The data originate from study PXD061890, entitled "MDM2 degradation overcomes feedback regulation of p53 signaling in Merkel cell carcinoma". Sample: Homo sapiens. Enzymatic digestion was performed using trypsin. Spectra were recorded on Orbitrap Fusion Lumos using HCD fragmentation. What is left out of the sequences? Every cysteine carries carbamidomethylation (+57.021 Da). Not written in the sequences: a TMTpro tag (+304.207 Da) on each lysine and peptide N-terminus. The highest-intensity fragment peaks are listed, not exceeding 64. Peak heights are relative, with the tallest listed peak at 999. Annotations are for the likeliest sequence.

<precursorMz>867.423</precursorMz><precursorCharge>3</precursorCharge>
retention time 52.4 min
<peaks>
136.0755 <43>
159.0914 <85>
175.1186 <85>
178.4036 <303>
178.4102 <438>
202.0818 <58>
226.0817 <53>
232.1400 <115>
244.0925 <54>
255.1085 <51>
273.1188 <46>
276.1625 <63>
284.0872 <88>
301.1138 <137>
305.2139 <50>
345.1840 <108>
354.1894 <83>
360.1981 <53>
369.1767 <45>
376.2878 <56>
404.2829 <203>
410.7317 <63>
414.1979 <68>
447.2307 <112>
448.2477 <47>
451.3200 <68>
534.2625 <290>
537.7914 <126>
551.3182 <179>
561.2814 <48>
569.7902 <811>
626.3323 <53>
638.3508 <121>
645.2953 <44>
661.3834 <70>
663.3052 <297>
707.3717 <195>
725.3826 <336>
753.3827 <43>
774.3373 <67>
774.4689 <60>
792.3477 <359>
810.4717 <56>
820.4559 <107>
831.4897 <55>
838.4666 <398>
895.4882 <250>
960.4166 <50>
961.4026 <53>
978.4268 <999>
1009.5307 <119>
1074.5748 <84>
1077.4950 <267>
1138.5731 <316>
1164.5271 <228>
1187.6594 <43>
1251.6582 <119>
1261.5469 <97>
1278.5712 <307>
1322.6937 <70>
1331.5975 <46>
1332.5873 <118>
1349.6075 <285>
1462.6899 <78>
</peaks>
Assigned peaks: 175.1186 -> y1, 232.1400 -> y2, 360.1981 -> y3, 447.2307 -> y4, 534.2625 -> y5, 663.3052 -> y6, 792.3477 -> y7, 978.4268 -> y8, 1077.4950 -> y9, 1164.5271 -> y10, 1278.5712 -> y11, 1349.6075 -> y12, 1462.6899 -> y13, 404.2829 -> b1, 551.3182 -> b2, 638.3508 -> b3, 725.3826 -> b4, 838.4666 -> b5, 895.4882 -> b6, 1009.5307 -> b7, 1138.5731 -> b8, 1251.6582 -> b9, 1322.6937 -> b10, 645.2953 -> y6-H2O, 774.3373 -> y7-H2O, 960.4166 -> y8-H2O, 961.4026 -> y8-NH3, 1261.5469 -> y11-NH3, 1331.5975 -> y12-H2O, 1332.5873 -> y12-NH3, 661.3834 -> b4-CH4SO, 707.3717 -> b4-H2O, 774.4689 -> b5-CH4SO, 820.4559 -> b5-H2O, 831.4897 -> b6-CH4SO, 1074.5748 -> b8-CH4SO, 1187.6594 -> b9-CH4SO, 376.2878 -> a1, 810.4717 -> a5, 202.0818 -> internal-NS, 226.0817 -> internal-NE-H2O, 244.0925 -> internal-NE, 255.1085 -> internal-ANS-H2O, 273.1188 -> internal-ANS, 301.1138 -> internal-GNE, 414.1979 -> internal-IGNE, 159.0914 -> imm(W), 305.2139 -> tag ion
Leading candidate: VM(+15.99)SSIGNELANSVWEESSQGR, probability 99%
Elemental formula: C102[13C]7H175N29[15N]2O40S; Matched intensity: 75%; Bonds covered: 20 of 20; Source protein: Arf-GAP with GTPase, ANK repeat and PH domain-containing protein 1 (AGAP1, Q9UPQ3); Residues: 676-696; Precursor neutral mass: 2599.247 Da; Order not fixed by the main ion series: none